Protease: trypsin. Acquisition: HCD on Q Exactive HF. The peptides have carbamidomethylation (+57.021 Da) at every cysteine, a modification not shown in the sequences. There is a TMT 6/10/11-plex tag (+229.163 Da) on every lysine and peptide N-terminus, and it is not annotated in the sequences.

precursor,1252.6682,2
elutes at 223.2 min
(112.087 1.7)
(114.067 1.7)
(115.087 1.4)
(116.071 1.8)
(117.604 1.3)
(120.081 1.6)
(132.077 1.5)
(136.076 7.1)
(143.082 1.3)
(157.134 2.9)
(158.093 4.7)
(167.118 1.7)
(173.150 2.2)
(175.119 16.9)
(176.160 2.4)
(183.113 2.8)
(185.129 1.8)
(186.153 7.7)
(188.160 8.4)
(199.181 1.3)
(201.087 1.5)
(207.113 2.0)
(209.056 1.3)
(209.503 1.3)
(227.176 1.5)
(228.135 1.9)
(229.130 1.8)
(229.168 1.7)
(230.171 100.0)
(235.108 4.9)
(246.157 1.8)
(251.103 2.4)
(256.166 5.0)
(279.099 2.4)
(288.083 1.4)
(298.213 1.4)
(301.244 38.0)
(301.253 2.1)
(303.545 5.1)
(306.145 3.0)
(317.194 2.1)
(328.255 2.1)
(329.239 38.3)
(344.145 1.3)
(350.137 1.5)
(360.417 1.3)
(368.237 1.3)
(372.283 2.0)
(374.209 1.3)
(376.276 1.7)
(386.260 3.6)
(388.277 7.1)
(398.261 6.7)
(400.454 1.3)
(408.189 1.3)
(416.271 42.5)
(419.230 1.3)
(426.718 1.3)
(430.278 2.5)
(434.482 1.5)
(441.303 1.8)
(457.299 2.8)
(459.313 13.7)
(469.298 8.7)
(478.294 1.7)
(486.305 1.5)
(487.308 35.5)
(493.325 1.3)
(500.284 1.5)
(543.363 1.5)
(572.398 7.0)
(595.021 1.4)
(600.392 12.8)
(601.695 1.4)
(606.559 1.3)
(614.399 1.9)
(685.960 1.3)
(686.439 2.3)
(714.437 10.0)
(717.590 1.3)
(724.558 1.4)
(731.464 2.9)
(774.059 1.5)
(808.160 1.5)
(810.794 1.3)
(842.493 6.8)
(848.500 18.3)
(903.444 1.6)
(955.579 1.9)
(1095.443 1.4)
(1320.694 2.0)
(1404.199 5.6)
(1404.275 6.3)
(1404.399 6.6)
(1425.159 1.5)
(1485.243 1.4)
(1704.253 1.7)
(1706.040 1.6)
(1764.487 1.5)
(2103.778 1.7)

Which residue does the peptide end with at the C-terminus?
Arginine, i.e. R.

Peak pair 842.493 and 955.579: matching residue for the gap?
A difference of 113.086 is observed; it matches leucine or isoleucine (L/I), residue mass 113.084.

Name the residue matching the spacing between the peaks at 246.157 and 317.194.
That is a gap of 71.037, so it matches alanine (A) (residue mass 71.037).

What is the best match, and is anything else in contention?
VSALNQLDDGAEVDYAALLAAR - 0.99

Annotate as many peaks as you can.
230.171 = tag ion; 416.271 = b2; 329.239 = b1; 301.244 = a1; 487.308 = b3; 848.500 = y8; 175.119 = y1; 459.313 = a3; 600.392 = b4; 714.437 = b5; 469.298 = b3-H2O; 388.277 = a2; 136.076 = immonium Y; 572.398 = a4; 842.493 = b6; 398.261 = b2-H2O; 256.166 = AAL internal; 235.108 = YA internal; 158.093 = y1-NH3; 306.145 = YAA internal; 157.134 = AL-CO internal; 430.278 = y4; 279.099 = DY internal; 251.103 = DY-CO internal; 686.439 = a5; 317.194 = y3; 207.113 = YA-CO internal; 614.399 = y6; 955.579 = b7; 228.135 = LN internal; 229.130 = y2-NH3; 246.157 = y2; 185.129 = AL internal; 112.087 = immonium R-NH3; 543.363 = y5; 350.137 = DYA internal; 227.176 = LL internal; 201.087 = AE internal; 115.087 = AA-CO internal; 298.213 = ALL internal; 288.083 = DDG internal; 199.181 = LL-CO internal; 344.145 = LDD internal; 143.082 = AA internal; 419.230 = YAAL internal

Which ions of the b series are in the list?
b1, b2, b3, b4, b5, b6 and b7.

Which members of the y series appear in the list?
y1, y2, y3, y4, y5, y6 and y8.

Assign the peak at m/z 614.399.
m/z 614.399 is identified as y6, representing the last 6 residues (ALLAAR), charge 1+.